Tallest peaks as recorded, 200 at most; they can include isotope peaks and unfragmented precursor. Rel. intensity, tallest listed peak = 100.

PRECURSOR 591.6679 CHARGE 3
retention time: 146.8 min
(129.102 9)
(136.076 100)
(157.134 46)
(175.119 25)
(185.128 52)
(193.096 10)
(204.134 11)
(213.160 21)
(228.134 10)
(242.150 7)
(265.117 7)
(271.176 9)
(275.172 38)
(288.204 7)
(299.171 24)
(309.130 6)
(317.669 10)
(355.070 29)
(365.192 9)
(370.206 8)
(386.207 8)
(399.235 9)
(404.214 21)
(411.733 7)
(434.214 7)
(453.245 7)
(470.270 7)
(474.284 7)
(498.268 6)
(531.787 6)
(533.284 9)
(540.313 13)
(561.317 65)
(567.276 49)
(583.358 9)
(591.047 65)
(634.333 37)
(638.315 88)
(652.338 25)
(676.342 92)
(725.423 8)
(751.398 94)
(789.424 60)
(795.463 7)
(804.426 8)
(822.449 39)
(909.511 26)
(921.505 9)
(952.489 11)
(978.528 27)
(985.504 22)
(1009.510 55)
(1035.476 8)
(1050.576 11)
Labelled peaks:
204.13  y2
275.17  y3
404.21  y4
567.28  y5
638.32  y6
751.40  y7
921.51  y9
978.53  y10
185.13  b2
909.51  b12
129.10  y1-H2O
386.21  y4-H2O
157.13  a2
228.13  int. IGG
242.15  int. GAL
299.17  int. IGGA
136.08  immonium Y
Best hit: ALIGGALGAAGGILAYEAGK 98%
Mods: none
Molecular formula: C80H133N21O24
Calculated monoisotopic mass: 1771.9832 Da
Mass error: -0.8 ppm
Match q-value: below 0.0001
From protein: CX domain-containing protein (pqn-83, Q9U2K1)
Residues: 137-156
Species: Caenorhabditis elegans
Measured neutral mass: 1771.982 Da
Order taken from the database: A1-L2, I3-A10, G19-K20
Likely interfering peptide: HNISVTLGYLDSWLR [z=3] - y1 175.12, y2 288.20, b3 365.19, y3 474.28, y4 561.32, b6 652.34, y5 676.34, y6 789.42, b8 822.45, y7 952.49, b9 985.50, y8 1009.51

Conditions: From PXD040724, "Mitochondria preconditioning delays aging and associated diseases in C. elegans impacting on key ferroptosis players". The sample is from Caenorhabditis elegans. Recorded for this sample: material: whole worms; extract: tryptic digest of worm lysate. Digestion of the proteins employed trypsin. Source instrument: Q Exactive.